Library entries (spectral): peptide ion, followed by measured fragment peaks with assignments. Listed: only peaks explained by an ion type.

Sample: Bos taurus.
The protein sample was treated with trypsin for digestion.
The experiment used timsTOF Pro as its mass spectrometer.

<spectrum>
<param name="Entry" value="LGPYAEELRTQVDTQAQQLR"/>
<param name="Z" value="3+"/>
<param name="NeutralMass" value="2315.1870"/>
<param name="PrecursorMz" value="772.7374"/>
<peak_list>
<peak x="1102.558" rel="8" ann="y19++ M+1"/>
<peak x="1102.049" rel="4" ann="y19++"/>
<peak x="1073.554" rel="4" ann="y18++"/>
<peak x="1025.518" rel="10" ann="y17++ M+1"/>
<peak x="1025.016" rel="7" ann="y17++"/>
<peak x="959.481" rel="5" ann="y8"/>
<peak x="943.994" rel="29" ann="y16++ M+1"/>
<peak x="943.490" rel="13" ann="y16++"/>
<peak x="941.481" rel="3" ann="y8-H2O"/>
<peak x="908.468" rel="18" ann="y15++ M+1"/>
<peak x="907.972" rel="12" ann="y15++"/>
<peak x="844.468" rel="5" ann="y7"/>
<peak x="843.449" rel="8" ann="y14++"/>
<peak x="778.939" rel="6" ann="y13++"/>
<peak x="767.060" rel="17" ann="prec-NH3+++"/>
<peak x="766.726" rel="5" ann="prec-H2O+++"/>
<peak x="736.867" rel="8" ann="b13++"/>
<peak x="735.043" rel="8" ann="y19+++"/>
<peak x="722.385" rel="11" ann="y12++"/>
<peak x="716.368" rel="100" ann="y18+++ M+1"/>
<peak x="716.033" rel="66" ann="y18+++"/>
<peak x="679.356" rel="5" ann="b12++"/>
<peak x="670.845" rel="4" ann="b12-NH3++"/>
<peak x="629.814" rel="5" ann="b11++"/>
<peak x="615.363" rel="4" ann="y5"/>
<peak x="515.268" rel="3" ann="b9++"/>
<peak x="502.268" rel="6" ann="b5"/>
<peak x="474.268" rel="3" ann="a5"/>
</peak_list>
</spectrum>
ID confidence: firm

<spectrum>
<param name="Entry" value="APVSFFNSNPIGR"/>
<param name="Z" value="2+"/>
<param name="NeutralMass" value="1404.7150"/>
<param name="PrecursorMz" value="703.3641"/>
<peak_list>
<peak x="1138.565" rel="64" ann="y10"/>
<peak x="1051.534" rel="12" ann="y9"/>
<peak x="947.444" rel="11" ann="b9-NH3"/>
<peak x="904.466" rel="84" ann="y8"/>
<peak x="757.393" rel="70" ann="y7"/>
<peak x="745.375" rel="13" ann="b7-H2O"/>
<peak x="694.370" rel="37" ann="prec-H2O++"/>
<peak x="667.844" rel="100" ann="y12++"/>
<peak x="649.334" rel="32" ann="b6"/>
<peak x="643.353" rel="47" ann="y6"/>
<peak x="556.317" rel="20" ann="y5"/>
<peak x="502.272" rel="16" ann="b5"/>
<peak x="484.256" rel="26" ann="b5-H2O"/>
<peak x="442.271" rel="34" ann="y4"/>
<peak x="355.200" rel="33" ann="b4"/>
</peak_list>
</spectrum>
ID confidence: firm

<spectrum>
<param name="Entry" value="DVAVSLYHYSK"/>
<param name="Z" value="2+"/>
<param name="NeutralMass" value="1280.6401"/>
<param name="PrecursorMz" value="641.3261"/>
<peak_list>
<peak x="1067.552" rel="32" ann="y9"/>
<peak x="1050.525" rel="3" ann="y9-NH3"/>
<peak x="996.515" rel="19" ann="y8"/>
<peak x="897.444" rel="100" ann="y7"/>
<peak x="879.436" rel="5" ann="y7-H2O"/>
<peak x="810.417" rel="11" ann="y6"/>
<peak x="697.333" rel="13" ann="y5"/>
<peak x="632.816" rel="2" ann="prec-NH3++"/>
<peak x="632.328" rel="12" ann="prec-H2O++"/>
<peak x="585.327" rel="2" ann="b6"/>
<peak x="583.807" rel="4" ann="y10++"/>
<peak x="534.278" rel="61" ann="y4"/>
<peak x="525.277" rel="6" ann="y9-H2O++"/>
<peak x="501.245" rel="3" ann="internal-SLYH"/>
<peak x="498.763" rel="15" ann="y8++"/>
<peak x="472.239" rel="2" ann="b5"/>
<peak x="454.234" rel="2" ann="b5-H2O"/>
<peak x="449.228" rel="5" ann="y7++"/>
<peak x="414.215" rel="2" ann="internal-LYH"/>
<peak x="397.208" rel="8" ann="y3"/>
<peak x="385.212" rel="8" ann="b4"/>
<peak x="379.198" rel="2" ann="y3-H2O"/>
<peak x="357.215" rel="2" ann="a4"/>
<peak x="286.142" rel="28" ann="b3"/>
<peak x="215.105" rel="17" ann="b2"/>
</peak_list>
</spectrum>
ID confidence: firm